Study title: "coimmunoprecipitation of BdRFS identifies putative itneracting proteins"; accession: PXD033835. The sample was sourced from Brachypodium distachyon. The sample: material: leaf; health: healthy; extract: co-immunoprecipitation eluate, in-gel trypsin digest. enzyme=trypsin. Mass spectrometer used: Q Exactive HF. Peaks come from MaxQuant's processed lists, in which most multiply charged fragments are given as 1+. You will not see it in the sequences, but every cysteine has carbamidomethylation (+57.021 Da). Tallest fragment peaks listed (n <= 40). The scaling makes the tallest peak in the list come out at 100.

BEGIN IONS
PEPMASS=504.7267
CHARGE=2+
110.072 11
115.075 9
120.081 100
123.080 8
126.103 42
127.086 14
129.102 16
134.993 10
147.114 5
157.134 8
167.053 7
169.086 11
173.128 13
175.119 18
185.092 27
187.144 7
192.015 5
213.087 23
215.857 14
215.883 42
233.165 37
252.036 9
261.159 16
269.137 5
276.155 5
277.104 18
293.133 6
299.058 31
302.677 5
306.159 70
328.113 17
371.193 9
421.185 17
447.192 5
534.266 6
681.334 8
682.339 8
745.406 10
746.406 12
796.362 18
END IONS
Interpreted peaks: y1 at 175.119; y2 at 306.159; y3 at 421.185; y4 at 534.266; y5 at 681.334; y6 at 796.362; b2 at 213.087; b3 at 328.113; a2 at 185.092; internal-FI-CO at 233.165; internal-FI at 261.159; imm. F at 120.081
Suggested sequence: DPDFIDMR
Est. probability: 99%
Calculated monoisotopic mass: 1007.4382 Da
Error: +0.6 ppm
Matched intensity: 51%
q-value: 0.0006
Source protein: V-type proton ATPase catalytic subunit A (LOC100842214, I1GVU2)
Taxon: Brachypodium distachyon
Precursor neutral mass: 1007.439 Da
Termini: one end was not made by the enzyme
Residues whose order the peaks leave open: D1-P2